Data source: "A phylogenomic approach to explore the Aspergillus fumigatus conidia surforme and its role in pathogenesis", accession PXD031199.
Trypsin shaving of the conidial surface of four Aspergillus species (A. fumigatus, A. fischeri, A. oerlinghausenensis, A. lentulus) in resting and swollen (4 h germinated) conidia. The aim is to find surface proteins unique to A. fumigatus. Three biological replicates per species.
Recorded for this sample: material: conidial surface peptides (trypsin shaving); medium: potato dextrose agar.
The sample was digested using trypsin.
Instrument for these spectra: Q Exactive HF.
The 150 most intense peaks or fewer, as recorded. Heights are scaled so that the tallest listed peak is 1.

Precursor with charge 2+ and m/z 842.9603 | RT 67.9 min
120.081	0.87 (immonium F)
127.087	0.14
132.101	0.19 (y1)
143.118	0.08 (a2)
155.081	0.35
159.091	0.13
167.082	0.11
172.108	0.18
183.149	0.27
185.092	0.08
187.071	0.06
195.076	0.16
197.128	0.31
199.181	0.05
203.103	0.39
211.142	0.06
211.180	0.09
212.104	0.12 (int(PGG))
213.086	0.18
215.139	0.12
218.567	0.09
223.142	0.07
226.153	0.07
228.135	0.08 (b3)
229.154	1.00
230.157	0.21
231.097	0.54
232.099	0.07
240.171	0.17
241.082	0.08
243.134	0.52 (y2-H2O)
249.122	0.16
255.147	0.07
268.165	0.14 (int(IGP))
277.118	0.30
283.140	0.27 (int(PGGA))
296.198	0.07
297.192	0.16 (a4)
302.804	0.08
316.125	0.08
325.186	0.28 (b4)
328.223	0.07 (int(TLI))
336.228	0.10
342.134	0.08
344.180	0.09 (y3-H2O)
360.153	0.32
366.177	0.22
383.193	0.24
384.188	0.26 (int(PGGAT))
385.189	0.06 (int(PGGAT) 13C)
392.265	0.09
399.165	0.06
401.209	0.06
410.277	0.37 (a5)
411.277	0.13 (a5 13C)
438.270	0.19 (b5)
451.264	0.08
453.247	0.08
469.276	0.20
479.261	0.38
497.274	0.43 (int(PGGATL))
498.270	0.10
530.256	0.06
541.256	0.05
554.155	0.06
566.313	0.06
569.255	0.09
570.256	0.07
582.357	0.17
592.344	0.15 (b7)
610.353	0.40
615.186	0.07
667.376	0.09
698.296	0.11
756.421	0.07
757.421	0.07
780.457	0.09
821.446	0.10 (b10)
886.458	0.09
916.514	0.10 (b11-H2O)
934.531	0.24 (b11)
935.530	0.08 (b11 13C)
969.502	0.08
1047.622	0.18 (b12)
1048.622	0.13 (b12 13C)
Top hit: GIGPIPGGATLIFETEL (prob. 99%)
PTMs: none
Precursor error: -1.4 ppm
Bonds covered: 8 of 16
Neutral mass: 1683.906 Da